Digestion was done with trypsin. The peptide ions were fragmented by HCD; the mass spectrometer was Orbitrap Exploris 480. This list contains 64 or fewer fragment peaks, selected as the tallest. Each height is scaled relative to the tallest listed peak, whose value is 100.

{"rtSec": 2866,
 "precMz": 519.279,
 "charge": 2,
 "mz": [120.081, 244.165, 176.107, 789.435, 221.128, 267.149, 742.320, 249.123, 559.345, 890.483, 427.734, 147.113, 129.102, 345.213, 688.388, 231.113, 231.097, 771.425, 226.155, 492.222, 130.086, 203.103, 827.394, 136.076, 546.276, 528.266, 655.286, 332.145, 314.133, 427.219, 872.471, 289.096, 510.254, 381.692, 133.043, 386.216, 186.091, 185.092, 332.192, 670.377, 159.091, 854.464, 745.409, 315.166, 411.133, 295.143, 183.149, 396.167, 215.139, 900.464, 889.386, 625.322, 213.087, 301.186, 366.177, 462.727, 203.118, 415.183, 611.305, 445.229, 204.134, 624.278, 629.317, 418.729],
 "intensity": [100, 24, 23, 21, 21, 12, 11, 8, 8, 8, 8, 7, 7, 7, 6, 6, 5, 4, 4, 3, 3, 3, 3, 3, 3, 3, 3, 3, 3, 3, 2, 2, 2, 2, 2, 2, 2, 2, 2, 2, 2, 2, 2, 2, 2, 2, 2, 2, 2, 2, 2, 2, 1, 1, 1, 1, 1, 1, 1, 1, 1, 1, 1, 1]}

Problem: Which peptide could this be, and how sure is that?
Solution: FTTETLTPK [99%]

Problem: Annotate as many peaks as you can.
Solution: y1 at 147.113; y2 at 244.165; y3 at 345.213; y5 at 559.345; y6 at 688.388; y7 at 789.435; y8 at 890.483; b2 at 249.123; y1-H2O at 129.102; y1-NH3 at 130.086; y2-H2O at 226.155; y6-H2O at 670.377; y7-H2O at 771.425; y7-H2O++ at 386.216; y8-H2O at 872.471; b2-H2O at 231.113; a2 at 221.128; int. TT-H2O at 185.092; int. TT at 203.103; int. TE-H2O at 213.087; int. TL at 215.139; int. TE at 231.097; int. TTE-H2O at 314.133; int. TTE at 332.145; int. TETL at 445.229; F immonium at 120.081

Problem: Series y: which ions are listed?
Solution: y1, y2, y3, y5, y6, y7 and y8.